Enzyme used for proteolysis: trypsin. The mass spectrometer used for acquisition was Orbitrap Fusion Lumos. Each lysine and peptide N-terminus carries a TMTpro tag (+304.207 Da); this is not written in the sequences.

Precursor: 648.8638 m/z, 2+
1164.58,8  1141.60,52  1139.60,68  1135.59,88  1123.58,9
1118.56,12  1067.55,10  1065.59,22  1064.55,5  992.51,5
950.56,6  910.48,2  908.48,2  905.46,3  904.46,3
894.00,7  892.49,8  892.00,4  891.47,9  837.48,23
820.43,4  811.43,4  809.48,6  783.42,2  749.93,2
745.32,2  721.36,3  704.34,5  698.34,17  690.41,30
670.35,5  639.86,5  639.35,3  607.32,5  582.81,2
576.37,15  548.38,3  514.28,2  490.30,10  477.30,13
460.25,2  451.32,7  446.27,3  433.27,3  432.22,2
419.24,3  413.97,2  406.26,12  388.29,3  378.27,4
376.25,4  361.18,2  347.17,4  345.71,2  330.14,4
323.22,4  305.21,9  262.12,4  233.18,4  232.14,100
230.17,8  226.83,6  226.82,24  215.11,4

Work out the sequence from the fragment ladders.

With m/z 648.8638 and charge 2+, the precursor has a neutral mass of 1295.713 Da.

y series, C-terminal end first, starting from the mass of water plus a proton (19.018):
y2 232.14: +213.12 = a gap, perhaps G + R, or N + V
y3 347.17: +115.03 = D
y4 460.25: +113.08 = L/I
y5 607.32: +147.07 = F
y6 721.36: +114.04 = N
y7 820.43: +99.07 = V
y8 891.47: +71.04 = A
Difference between MH+ and the last y ion: 405.25 = T with the terminal +304.21

b-ion series, N-terminus onward, starting at 1.007 (a proton):
b1 406.26: +405.25 = T with the terminal +304.21
b2 477.30: +71.04 = A
b3 576.37: +99.07 = V
b4 690.41: +114.04 = N
b5 837.48: +147.07 = F
b6 950.56: +113.08 = L/I
b7 1065.59: +115.03 = D
The whole peptide (MH+ - H2O) lies 213.12 above the last b ion, matching a gap, perhaps G + R, or N + V

Putting the steps together: TAVNFLD(213.12 Da). This is not a full sequence. Leu and Ile weigh the same, so both are written L.

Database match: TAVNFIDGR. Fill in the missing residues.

- GR: calculated 213.123, observed 213.12
Total: 1295.716 Da calculated, 1295.713 Da from the precursor.

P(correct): 99%
Fragment assignments: y2 (232.14), y3 (347.17), y4 (460.25), y5 (607.32), y6 (721.36), y6^2+ (361.18), y7 (820.43), y8 (891.47), b1 (406.26), b2 (477.30), b3 (576.37), b4 (690.41), b5 (837.48), b6 (950.56), b7 (1065.59), y2-17 (215.11), y3-17 (330.14), y6-17 (704.34), a1 (378.27), a3 (548.38), a5 (809.48), precursor-18^2+ (639.86), internal-AVNF (432.22), cleaved tag (305.21)